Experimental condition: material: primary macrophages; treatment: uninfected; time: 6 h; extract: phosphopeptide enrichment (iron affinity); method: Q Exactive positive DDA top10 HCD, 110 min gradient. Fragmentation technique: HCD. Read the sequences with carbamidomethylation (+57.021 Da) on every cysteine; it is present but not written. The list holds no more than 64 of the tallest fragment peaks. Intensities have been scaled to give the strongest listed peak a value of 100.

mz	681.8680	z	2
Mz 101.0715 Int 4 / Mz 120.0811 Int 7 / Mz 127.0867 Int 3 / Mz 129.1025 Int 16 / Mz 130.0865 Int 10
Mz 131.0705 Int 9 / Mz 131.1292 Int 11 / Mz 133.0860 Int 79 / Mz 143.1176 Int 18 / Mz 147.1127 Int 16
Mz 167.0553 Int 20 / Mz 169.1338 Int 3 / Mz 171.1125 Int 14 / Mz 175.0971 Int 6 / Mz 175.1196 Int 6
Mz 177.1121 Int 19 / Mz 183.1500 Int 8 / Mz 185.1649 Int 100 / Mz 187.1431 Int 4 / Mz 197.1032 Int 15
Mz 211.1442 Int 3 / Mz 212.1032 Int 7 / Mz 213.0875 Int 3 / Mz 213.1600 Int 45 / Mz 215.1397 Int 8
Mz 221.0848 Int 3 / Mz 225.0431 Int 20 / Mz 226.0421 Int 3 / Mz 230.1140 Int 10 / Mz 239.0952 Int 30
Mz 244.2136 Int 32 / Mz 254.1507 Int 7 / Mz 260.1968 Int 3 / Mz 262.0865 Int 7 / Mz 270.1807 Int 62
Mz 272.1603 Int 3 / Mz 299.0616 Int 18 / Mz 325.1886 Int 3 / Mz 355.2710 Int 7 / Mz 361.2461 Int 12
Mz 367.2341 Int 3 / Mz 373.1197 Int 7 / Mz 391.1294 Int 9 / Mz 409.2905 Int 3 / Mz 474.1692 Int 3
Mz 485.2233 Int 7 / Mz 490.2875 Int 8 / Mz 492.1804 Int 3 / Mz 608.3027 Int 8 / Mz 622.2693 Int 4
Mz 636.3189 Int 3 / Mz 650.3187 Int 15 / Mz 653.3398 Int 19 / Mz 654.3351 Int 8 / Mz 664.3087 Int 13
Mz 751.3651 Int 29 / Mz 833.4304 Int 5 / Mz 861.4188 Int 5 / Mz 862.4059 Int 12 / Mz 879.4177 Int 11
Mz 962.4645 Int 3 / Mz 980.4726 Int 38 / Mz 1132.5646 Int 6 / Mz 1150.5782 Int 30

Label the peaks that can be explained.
{"147.1127": "y1 +K", "260.1968": "y2 +L", "361.2461": "y3 +T", "490.2875": "y4 +E", "650.3187": "y5 +C", "751.3651": "y6 +T", "879.4177": "y7 +Q", "980.4726": "y8 +T", "1150.5782": "y10 +GL", "213.1600": "b2 +VL", "270.1807": "b3 +G", "129.1025": "y1-H2O", "130.0865": "y1-NH3", "861.4188": "y7-H2O", "862.4059": "y7-NH3", "962.4645": "y8-H2O", "1132.5646": "y10-H2O", "185.1649": "a2", "143.1176": "internal-LG-CO", "171.1125": "internal-LG", "187.1431": "internal-LT-CO", "212.1032": "internal-TQ-H2O", "215.1397": "internal-LT", "230.1140": "internal-TQ", "254.1507": "internal-GLT-H2O", "262.0865": "internal-TC", "272.1603": "internal-GLT", "373.1197": "internal-TCE-H2O", "391.1294": "internal-TCE", "101.0715": "imm Q"}

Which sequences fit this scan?
#1 VLGLTQTCETLK 99%

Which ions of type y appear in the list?
y1, y2, y3, y4, y5, y6, y7, y8 and y10.

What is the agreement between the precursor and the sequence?
The mass error is -0.7 ppm, as the calculated m/z is 681.8685.

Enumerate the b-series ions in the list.
b2 and b3.